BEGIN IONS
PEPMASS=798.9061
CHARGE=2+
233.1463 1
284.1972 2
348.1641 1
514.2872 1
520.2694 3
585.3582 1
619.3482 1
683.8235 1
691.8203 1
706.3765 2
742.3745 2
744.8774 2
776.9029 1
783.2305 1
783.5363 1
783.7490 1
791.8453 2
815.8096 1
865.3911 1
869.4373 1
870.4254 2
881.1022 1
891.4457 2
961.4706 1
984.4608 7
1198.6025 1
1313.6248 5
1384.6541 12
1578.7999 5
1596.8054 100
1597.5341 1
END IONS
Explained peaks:
b3	284.20
y5	520.27
y6	619.35
y12-H2O++	683.82
y7	706.38
y13++	742.37
y8	869.44
b7	891.45
y9	984.46
y10	1198.60
y11	1313.62
y12	1384.65
prec	1596.81
Possible peptides:
1. IVADK(hib)DYSVTANSK: 0.90
PTMs: hydroxyisobutyrylation on K5
Molecular formula: C69H113N17O26
Theoretical neutral mass: 1595.8043 Da
Share of listed intensity explained: 84%
Cleavages seen: 9 of 13
Source protein: L-lactate dehydrogenase B chain (Ldhb, P16125)
Taxon: Mus musculus
Residues whose order the peaks leave open: T10-K14

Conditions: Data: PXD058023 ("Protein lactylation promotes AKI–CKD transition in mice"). The sample is from Mus musculus. Sample details: material: kidney. Cleavage enzyme: trypsin. Source instrument: timsTOF Pro. Fragment m/z values are singly charged equivalents where a charge could be assigned, and as recorded otherwise.